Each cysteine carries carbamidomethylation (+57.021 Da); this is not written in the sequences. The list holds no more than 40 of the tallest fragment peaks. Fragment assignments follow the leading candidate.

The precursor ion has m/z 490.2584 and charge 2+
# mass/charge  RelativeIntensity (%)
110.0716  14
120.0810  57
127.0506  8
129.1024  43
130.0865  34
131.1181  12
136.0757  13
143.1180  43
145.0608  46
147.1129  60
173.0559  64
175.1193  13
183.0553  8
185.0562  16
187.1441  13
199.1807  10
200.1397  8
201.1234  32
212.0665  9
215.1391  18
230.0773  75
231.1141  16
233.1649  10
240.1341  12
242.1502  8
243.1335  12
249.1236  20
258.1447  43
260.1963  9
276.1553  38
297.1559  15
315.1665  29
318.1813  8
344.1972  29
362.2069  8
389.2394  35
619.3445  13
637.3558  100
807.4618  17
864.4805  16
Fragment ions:
- y1 +K, 147.1129
- y2 +E, 276.1553
- y3 +L, 389.2394
- y5 +FT, 637.3558
- y7 +GI, 807.4618
- y8 +G, 864.4805
- b2 +N(deam)G, 173.0559
- b3 +G, 230.0773
- y1-H2O, 129.1024
- y1-NH3, 130.0865
- y2-H2O, 258.1447
- y5-H2O, 619.3445
- b3-H2O, 212.0665
- a2, 145.0608
- int. TL-CO, 187.1441
- int. TL, 215.1391
- int. FT-H2O, 231.1141
- int. LE, 243.1335
- int. FT, 249.1236
- int. GIF, 318.1813
- int. IFT-H2O, 344.1972
- int. IFT, 362.2069
- immonium F, 120.0810
First choice: N(deam)GGIFTLEK
Chance of being right: 0.99
Molecular formula: C44H70N10O15
Theoretical neutral mass: 978.5022 Da
Bonds covered: 7 of 8
Observed mass: 978.502 Da
Order not fixed by the main ion series: F5-T6

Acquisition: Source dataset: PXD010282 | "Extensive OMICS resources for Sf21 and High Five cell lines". Organisms in this study: Spodoptera frugiperda and Trichoplusia ni. Experimental condition: strain: Sf21; material: cells; extract: tryptic peptides, high pH reversed-phase prefractionated; method: MaxQuant Andromeda peak list, HCD FTMS. Protease used: trypsin. Fragment peaks have been charge-reduced to 1+ wherever their charge could be determined.